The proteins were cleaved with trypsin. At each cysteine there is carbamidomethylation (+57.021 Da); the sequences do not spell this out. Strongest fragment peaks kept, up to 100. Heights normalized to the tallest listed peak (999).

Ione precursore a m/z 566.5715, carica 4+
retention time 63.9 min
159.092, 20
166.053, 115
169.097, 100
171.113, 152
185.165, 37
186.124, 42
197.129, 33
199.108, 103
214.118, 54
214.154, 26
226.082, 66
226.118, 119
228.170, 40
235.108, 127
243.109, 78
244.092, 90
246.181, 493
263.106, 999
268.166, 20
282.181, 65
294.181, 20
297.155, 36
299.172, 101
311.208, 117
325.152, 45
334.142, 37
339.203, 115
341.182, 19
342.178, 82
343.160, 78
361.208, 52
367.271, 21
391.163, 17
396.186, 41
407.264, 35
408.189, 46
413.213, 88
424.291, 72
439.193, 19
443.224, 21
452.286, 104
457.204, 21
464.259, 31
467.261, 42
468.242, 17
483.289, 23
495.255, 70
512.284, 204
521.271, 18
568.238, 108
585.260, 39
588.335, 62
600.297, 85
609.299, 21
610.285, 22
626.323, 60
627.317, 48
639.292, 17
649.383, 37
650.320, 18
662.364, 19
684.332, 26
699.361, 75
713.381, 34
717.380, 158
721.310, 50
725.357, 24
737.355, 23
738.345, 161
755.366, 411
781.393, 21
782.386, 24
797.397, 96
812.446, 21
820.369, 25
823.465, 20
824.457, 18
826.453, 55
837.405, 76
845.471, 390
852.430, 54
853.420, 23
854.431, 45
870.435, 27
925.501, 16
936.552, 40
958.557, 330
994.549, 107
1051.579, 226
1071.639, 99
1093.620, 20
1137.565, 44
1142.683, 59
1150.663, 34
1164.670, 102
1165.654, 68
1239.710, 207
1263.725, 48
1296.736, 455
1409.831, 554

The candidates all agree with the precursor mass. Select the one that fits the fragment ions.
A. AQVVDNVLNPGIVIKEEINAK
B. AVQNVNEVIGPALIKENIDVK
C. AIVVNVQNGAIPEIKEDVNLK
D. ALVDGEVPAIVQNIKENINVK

Option: B; peptide: AVQNVNEVIGPALIKENIDVK. A count of matched b and y ions gives 3 for A, 18 for B, 5 for C and 3 for D.

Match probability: 99%
Annotated peaks: 246.181 y2; 361.208 y3; 588.335 y5; 717.380 y6; 845.471 y7; 958.557 y8; 1071.639 y9; 1142.683 y10; 1239.710 y11; 1296.736 y12; 1409.831 y13; 171.113 b2; 299.172 b3; 413.213 b4; 512.284 b5; 626.323 b6; 755.366 b7; 854.431 b8; 228.170 y2-H2O; 699.361 y6-H2O; 396.186 b4-NH3; 495.255 b5-NH3; 609.299 b6-NH3; 737.355 b7-H2O; 738.345 b7-NH3; 837.405 b8-NH3; 169.097 int PA; 186.124 int NV-CO; 214.118 int NV; 226.082 int NE-H2O; 226.118 int GPA; 243.109 int QN; 244.092 int NE; 268.166 int IGP; 282.181 int PAL; 325.152 int VNE-H2O; 339.203 int IGPA; 342.178 int VQN; 343.160 int VNE; 457.204 int NVNE